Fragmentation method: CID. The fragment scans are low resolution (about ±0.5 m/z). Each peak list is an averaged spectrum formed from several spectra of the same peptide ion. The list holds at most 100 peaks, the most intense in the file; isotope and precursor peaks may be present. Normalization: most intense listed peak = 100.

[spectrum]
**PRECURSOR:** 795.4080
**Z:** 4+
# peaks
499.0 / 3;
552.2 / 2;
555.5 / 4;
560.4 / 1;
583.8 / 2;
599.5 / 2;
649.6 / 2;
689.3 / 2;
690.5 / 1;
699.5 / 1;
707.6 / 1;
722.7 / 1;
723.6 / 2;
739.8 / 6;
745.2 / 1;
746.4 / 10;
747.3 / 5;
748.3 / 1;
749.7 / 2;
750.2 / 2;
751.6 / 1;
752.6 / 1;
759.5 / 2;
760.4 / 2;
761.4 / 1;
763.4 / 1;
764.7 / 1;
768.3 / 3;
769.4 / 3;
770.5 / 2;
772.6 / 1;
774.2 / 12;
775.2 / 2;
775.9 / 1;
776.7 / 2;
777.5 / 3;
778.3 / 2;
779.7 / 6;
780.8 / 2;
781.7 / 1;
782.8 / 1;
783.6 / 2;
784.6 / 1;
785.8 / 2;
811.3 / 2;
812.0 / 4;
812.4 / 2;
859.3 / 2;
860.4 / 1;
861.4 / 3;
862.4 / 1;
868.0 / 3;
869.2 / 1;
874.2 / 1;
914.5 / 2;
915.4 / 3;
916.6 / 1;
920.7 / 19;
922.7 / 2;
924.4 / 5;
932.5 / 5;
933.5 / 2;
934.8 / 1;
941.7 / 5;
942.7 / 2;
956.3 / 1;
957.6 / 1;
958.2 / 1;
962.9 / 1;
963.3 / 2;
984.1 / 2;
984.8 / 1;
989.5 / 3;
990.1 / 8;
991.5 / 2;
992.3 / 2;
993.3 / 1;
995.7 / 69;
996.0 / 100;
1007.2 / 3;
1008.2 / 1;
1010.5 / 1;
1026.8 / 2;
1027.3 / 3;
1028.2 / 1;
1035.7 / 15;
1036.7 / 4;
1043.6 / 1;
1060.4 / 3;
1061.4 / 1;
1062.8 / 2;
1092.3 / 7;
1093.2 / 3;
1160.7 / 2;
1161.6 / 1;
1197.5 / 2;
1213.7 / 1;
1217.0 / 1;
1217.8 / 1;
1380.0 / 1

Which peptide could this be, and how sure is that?
GHPEPLDLHLGMFLPTLLHQATAEQQER
Reliability: almost certain
Other candidates: n/a

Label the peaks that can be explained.
689.3: y5
760.4: y6
861.4: y7
941.7: y16²⁺
1007.2: y17²⁺
1035.7: y18²⁺
1092.3: y19²⁺
1160.7: y20²⁺
774.2: y20³⁺
996.0: y26³⁺
746.4: b7
915.4: y8-NH3
747.3: b7 isotope
761.4: y6 isotope
862.4: y7 isotope
916.6: y8-NH3 isotope

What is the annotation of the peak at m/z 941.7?
At m/z 941.7 the ion is y16²⁺, which denotes the last 16 residues (FLPTLLHQATAEQQER), charge 2+.